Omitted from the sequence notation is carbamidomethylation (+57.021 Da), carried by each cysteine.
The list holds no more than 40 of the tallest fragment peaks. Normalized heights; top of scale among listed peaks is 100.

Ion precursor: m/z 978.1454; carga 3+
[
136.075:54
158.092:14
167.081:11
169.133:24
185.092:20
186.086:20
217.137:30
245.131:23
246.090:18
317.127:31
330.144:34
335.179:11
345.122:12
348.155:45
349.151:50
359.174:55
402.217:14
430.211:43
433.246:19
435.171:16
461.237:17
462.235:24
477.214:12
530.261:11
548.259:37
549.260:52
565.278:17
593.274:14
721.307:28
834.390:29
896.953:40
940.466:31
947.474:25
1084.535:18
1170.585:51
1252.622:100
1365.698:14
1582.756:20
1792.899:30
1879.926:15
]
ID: LMNAYPSYISPIGCLPAHLLGDMWGR (confidence 99%)
Modified residues: only the fixed ones
Theoretical neutral mass: 2931.4234 Da
Matched intensity: 85%
Protein match: Angiotensin-converting enzyme 2 (ACE2, Q9BYF1)
Observed mass: 2931.414 Da
Order not fixed by the main ion series: L1-M2, P6-I9, P11-I12, G13-C14, P16-A17, G21-D22, M23-R26
Explained peaks: [(549.260, "y4+"), (721.307, "y6+ +GD"), (834.390, "y7+ +L"), (947.474, "y8+ +L"), (1084.535, "y9+ +H"), (1252.622, "y11+ +PA"), (1365.698, "y12+ +L"), (1582.756, "y14+ +GC"), (1792.899, "y16+ +PI"), (896.953, "y16++"), (1879.926, "y17+ +S"), (940.466, "y17++"), (1170.585, "y21++"), (245.131, "b2+ +LM"), (359.174, "b3+ +N"), (430.211, "b4+ +A"), (593.274, "b5+ +Y"), (158.092, "y1-NH3+"), (217.137, "a2+"), (402.217, "a4+"), (565.278, "a5+"), (167.081, "int(PS-H2O)"), (185.092, "int(PS)"), (186.086, "int(NA)"), (246.090, "int(MN)"), (317.127, "int(MNA)"), (330.144, "int(YPS-H2O)"), (348.155, "int(YPS)"), (349.151, "int(NAY)"), (461.237, "int(PSYI)"), (136.075, "immonium Y")]

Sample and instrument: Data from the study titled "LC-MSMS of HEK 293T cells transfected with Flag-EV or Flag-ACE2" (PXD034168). The sample originates from Homo sapiens. Conditions of this sample: strain: HEK293T; material: cell lysate; genotype: Flag-ACE2 overexpression; treatment: bait: Flag-ACE2; extract: anti-FLAG M2 immunoprecipitation, whole gel lane. Enzymatic digestion was performed using trypsin. The mass spectrometer used was Q Exactive HF, with HCD as the fragmentation method.